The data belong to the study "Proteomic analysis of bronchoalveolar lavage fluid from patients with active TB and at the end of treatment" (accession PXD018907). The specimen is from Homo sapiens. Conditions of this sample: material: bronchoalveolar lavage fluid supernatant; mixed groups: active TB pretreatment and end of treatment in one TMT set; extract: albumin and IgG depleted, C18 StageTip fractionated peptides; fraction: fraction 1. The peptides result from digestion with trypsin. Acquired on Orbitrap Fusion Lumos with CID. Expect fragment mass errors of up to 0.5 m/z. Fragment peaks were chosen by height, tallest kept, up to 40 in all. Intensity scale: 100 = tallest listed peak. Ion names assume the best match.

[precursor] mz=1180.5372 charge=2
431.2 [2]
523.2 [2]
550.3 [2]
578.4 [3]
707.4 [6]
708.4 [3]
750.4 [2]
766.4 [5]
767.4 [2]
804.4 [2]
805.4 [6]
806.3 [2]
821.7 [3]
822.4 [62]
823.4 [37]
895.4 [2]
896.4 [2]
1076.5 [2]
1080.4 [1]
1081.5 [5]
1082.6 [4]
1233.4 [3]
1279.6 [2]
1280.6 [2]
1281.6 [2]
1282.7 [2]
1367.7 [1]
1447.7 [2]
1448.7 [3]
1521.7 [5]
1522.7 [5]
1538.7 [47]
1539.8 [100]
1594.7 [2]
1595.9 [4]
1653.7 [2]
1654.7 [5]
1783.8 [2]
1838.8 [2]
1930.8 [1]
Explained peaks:
523.2  y4
766.4  y6 +NE
895.4  y7 +E
1081.5  y9 +SV
1538.7  y13
1653.7  y14 +D
431.2  b2 +(tmt)-NS
578.4  b3 +F
707.4  b4 +E
822.4  b5 +D
1279.6  b9
1594.7  b12 +SVE
1521.7  y13-17
804.4  b5-18
805.4  b5-17
1447.7  b11-18
1448.7  b11-17
550.3  a3
708.4  b4 13C
767.4  y6 13C
806.3  b5-17 13C
823.4  b5 13C
1522.7  y13-17 13C
Top candidate: (tmt)-NSFEDPC(cam)SLSVENENYAR
Confidence in the match: 99%
PTMs: a TMT 6/10/11-plex tag on the N-terminus and carbamidomethylation on C7; Precursor error: +0.4 ppm; Bond coverage: 8 of 17; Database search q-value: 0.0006; Organism: Homo sapiens; Precursor neutral mass: 2359.060 Da